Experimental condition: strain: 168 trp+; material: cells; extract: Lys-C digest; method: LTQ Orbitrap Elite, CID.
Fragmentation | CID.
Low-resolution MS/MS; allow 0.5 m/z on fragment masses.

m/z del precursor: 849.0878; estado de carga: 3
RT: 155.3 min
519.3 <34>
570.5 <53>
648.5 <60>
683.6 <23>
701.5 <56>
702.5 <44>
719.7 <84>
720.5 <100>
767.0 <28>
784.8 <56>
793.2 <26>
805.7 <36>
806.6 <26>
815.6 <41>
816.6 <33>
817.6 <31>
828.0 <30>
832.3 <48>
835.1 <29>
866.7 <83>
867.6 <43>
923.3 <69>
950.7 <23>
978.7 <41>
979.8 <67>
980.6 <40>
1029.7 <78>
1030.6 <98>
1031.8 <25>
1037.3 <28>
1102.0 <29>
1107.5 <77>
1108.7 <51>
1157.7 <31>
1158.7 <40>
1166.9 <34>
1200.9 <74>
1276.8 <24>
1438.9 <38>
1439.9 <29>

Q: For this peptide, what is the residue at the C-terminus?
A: Residue: lysine (K).

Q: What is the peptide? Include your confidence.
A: TIEMLINYEPALQYFAEWWK
Confidence: very strong

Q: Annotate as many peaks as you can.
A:
- y_5, 719.7
- y_6, 866.7
- y_7, 1029.7
- b_18^2, 1107.5
- y_14^2, 923.3
- y_15^2, 979.8
- y_4, 648.5
- b_6, 701.5
- y_12^2, 784.8
- b_5-18, 570.5
- y_6+i, 867.6
- b_8, 978.7
- b_7, 815.6
- y_11, 1438.9
- y_3, 519.3
- y_8, 1157.7
- y_11+i, 1439.9
- b_6-18, 683.6
- a_8, 950.7

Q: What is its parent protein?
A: Glucose-6-phosphate isomerase (pgi, P80860), residues 266 to 285.

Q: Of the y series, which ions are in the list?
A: y3, y4, y5, y6, y7, y8, y11, y12, y14 and y15.

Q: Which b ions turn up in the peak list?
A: b6, b7, b8 and b18.

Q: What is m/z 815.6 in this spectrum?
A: m/z 815.6 corresponds to b_7, i.e. the first 7 residues (TIEMLIN), charge 1+.